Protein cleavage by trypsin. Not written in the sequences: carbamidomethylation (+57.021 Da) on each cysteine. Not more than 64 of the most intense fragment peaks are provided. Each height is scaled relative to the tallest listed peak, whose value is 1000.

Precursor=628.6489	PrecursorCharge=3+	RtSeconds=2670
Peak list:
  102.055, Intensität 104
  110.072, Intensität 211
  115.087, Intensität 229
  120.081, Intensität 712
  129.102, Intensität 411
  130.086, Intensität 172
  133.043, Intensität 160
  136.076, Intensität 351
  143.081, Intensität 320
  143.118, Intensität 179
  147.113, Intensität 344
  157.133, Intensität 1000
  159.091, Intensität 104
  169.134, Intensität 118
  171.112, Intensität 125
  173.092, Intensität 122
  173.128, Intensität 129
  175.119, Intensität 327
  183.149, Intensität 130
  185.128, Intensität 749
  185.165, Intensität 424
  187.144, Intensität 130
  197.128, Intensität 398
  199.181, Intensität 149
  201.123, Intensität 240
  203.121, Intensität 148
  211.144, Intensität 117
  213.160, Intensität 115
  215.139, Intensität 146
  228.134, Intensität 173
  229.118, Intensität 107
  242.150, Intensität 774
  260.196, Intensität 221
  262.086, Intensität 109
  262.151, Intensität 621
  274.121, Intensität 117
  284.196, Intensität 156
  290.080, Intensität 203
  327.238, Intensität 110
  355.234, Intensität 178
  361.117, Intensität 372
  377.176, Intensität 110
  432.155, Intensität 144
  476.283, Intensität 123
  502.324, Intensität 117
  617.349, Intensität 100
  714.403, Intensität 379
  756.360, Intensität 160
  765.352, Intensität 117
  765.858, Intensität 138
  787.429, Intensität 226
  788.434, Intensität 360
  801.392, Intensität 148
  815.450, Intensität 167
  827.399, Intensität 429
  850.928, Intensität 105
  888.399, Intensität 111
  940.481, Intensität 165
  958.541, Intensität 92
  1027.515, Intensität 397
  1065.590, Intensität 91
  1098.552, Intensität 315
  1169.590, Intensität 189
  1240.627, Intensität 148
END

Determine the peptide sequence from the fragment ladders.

Precursor record: m/z 628.6489 | charge 3+ | neutral mass 1882.925 Da.

Stepping through the y ions from the C-terminus, beginning from water plus a proton (19.018):
y1 175.119: +156.101 = R
y2 262.151: +87.032 = S
y3 377.176: +115.025 = D
y ion 756.360: +379.184 = residues not identified by this step
y ion 827.399: +71.039 = A
y ion 940.481: +113.082 = L/I
y ion 1027.515: +87.034 = S
y ion 1098.552: +71.037 = A
y ion 1169.590: +71.038 = A
y ion 1240.627: +71.037 = A
Whole peptide (MH+) minus the last y ion: 643.31 = residues not identified by this step

b ions, from the N-terminus, starting at a proton (1.007):
b2 143.081: +142.074 = maybe A + A
b3 242.150: +99.069 = V
b4 355.234: +113.084 = L/I

The complement of y 1240.627 lies 289.08 from b 355.234: a mass that would fit C(+57.02) + E

What the steps support is [142.074]VL[289.08]AAASLA[379.184]DSR; they leave the rest open. L is written for L/I.

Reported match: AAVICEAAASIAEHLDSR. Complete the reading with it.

142.074 = AA (calculated 142.074)
289.08 = C[Carbamidomethyl]E (calculated 289.073)
379.184 = EHL (calculated 379.186)
Whole peptide: calculated 1882.921 Da, measured 1882.925.

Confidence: 0.99
Fragment matches:
242.150	b3
262.151	y2
827.399	y7
1027.515	y9
361.117	internal-CEA
175.119	y1
143.081	b2
1098.552	y10
115.087	a2
110.072	Imm-H
1169.590	y11
355.234	b4
940.481	y8
756.360	y6
133.043	Imm-C(cam)
284.196	internal-AVI
1240.627	y12
432.155	internal-CEAA
765.858	y14^2 iso1
765.352	y14^2
327.238	a4
377.176	y3
102.055	Imm-E